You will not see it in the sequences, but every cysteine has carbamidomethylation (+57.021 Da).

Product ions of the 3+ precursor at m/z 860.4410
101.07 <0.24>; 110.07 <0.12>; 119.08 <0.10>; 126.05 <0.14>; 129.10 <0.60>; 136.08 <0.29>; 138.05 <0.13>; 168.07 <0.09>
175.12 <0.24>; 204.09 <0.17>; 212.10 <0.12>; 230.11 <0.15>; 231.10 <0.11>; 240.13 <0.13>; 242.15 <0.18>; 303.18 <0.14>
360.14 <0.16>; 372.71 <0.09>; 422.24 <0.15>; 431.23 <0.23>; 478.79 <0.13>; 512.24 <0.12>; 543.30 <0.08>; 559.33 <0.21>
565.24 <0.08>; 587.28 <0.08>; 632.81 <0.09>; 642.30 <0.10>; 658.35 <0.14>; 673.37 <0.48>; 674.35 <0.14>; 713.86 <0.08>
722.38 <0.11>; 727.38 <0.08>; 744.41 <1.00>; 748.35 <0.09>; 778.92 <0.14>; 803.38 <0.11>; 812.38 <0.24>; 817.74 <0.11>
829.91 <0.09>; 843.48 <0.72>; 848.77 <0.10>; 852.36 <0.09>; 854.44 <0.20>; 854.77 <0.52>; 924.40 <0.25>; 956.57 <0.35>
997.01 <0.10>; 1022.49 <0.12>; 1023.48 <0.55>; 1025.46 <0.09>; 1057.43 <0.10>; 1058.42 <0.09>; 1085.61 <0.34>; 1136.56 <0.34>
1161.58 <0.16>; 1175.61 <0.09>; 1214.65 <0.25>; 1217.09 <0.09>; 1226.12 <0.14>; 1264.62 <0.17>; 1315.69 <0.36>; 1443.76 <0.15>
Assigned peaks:
* 175.12 = y1 +R
* 303.18 = y2 +Q
* 431.23 = y3 +Q
* 559.33 = y4 +K
* 673.37 = y5 +N
* 744.41 = y6 +A
* 372.71 = y6 2+
* 843.48 = y7 +V
* 422.24 = y7 2+
* 956.57 = y8 +L
* 478.79 = y8 2+
* 1085.61 = y9 +E
* 543.30 = y9 2+
* 1214.65 = y10 +E
* 1315.69 = y11 +T
* 658.35 = y11 2+
* 1443.76 = y12 +Q
* 722.38 = y12 2+
* 778.92 = y13 2+ +L
* 997.01 = y17 2+
* 1161.58 = y21 2+
* 1226.12 = y22 2+ +Q[+0.9840]
* 817.74 = y22 3+
* 230.11 = b5 2+
* 587.28 = b6 +Q
* 924.40 = b9 +SSY
* 1023.48 = b10 +V
* 512.24 = b10 2+
* 1136.56 = b11 +L
* 1264.62 = b12 +Q
* 632.81 = b12 2+
* 812.38 = b15 2+ +TEE
* 727.38 = y6-NH3
* 713.86 = y12-NH3 2+
* 1217.09 = y22-H2O 2+
* 240.13 = b2-H2O
* 803.38 = b15-H2O 2+
* 854.44 = precursor-H2O 3+
* 854.77 = precursor-NH3 3+
* 231.10 = internal TE
* 242.15 = internal LQ
* 360.14 = internal TEE
* 101.07 = imm(Q)
* 136.08 = imm(Y)
Plausible peptides: {"KQ[+0.9840]GGSQSSYVLQTEELVANKQQR": 0.65, "KQGGSQ[+0.9840]SSYVLQTEELVANKQQR": 0.30}
Same sequence; the site is what is uncertain.
Protein: Semenogelin-1 (SEMG1, P04279)
Location: 186-208
Measured neutral mass: 2578.301 Da

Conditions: The sample analysed here came from Homo sapiens. Conditions of this sample: material: ejaculated spermatozoa. The digesting enzyme was trypsin. Ion dissociation was performed by HCD.